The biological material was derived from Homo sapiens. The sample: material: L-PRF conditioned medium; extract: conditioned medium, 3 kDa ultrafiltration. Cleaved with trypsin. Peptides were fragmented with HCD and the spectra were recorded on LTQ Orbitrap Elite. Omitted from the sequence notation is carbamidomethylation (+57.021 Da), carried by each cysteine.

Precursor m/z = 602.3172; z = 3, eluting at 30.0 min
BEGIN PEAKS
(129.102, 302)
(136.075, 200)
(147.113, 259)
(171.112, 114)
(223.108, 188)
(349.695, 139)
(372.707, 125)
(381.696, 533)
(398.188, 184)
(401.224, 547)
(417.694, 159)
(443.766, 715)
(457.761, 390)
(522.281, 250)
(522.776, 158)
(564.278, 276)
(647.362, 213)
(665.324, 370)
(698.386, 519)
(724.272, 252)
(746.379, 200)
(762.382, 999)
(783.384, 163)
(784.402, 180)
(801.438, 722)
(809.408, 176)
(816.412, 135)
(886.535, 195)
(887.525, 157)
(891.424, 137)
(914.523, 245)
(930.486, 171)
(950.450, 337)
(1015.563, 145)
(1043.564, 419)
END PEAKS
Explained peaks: y1 +K (147.11) | y5 (564.28) | y6 +T (665.32) | y7 +P (762.38) | y7^2 (381.70) | y8 +E (891.42) | b6 (647.36) | b7^2 +P (372.71) | b8 +G (801.44) | b8^2 (401.22) | b9 +I (914.52) | b9^2 (457.76) | b10 +E (1043.56) | b10^2 (522.28) | y1-18 (129.10) | y7-64 (698.39) | y7-64^2 (349.70) | b8-17 (784.40) | a10 (1015.56) | int(GI) (171.11) | Y immonium (136.08)
Call: KARAYGPGIEPTGNM[Oxidation]VK
Assignment confidence: 99%
Modifications: oxidation on M15
Formula: C78H129N23O24S
Matched intensity: 69%
Backbone bonds with an ion: 8 of 16
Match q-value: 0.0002
Stretches of unproven order: K1-G6, G13-V16